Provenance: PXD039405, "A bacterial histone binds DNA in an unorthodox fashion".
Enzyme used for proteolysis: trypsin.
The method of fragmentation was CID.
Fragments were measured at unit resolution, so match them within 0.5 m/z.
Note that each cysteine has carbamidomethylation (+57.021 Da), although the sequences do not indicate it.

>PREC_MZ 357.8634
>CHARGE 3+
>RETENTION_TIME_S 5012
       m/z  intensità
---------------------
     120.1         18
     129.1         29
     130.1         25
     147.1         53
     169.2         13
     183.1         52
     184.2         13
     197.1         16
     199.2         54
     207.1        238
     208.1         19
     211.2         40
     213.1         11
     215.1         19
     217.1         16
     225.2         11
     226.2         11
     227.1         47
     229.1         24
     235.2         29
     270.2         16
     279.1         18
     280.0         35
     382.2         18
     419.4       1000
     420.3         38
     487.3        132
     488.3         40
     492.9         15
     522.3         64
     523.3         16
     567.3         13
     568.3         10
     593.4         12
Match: SFFPAPHLR 0.99
PTMs: none
Matched intensity: 64%
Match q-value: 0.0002
Order taken from the database: S1-F2, F3-A5, P6-R9
Interpreted peaks: 522.3 [y(4)] | 419.4 [y(7)++] | 280.0 [y(7)+++] | 235.2 [b(2)] | 207.1 [a(2)] | 523.3 [y(4) iso1]